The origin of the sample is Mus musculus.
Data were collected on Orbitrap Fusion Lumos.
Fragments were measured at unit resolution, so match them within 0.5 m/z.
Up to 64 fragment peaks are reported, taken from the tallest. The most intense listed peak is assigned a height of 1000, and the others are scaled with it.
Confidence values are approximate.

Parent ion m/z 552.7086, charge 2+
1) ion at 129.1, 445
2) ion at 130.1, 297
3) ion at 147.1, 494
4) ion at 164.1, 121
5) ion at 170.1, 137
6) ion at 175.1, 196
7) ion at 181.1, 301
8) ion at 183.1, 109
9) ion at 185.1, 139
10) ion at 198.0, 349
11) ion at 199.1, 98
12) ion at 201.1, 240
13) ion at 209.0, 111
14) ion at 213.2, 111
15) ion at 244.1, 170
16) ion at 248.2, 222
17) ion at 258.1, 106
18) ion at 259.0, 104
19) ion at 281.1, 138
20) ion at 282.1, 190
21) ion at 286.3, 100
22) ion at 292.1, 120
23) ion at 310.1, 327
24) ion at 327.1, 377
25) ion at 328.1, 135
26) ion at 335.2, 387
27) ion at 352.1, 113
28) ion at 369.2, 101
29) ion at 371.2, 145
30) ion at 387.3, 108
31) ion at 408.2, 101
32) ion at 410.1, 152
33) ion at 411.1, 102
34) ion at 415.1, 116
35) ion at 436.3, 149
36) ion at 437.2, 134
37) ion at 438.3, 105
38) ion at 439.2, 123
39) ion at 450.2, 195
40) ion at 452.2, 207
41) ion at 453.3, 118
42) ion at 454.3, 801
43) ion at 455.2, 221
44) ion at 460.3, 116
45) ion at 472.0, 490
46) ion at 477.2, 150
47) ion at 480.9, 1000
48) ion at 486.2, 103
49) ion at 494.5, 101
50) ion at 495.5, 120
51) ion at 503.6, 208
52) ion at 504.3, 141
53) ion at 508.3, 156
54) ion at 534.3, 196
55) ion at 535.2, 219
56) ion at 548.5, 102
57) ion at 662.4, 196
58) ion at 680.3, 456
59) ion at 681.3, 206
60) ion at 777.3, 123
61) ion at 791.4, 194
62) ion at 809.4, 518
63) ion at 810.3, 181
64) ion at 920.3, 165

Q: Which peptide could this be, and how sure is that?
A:
* S(+79.97)QEETDSTK [99%]

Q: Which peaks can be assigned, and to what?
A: 129.1: y1-H2O+, 147.1: y1+, 198.0: b2-H3PO4+, 248.2: y2+, 327.1: b3-H3PO4+, 335.2: y3+, 450.2: y4+, 680.3: y6+, 681.3: y6+ iso1, 809.4: y7+, 810.3: y7+ iso1, 920.3: y8-NH3+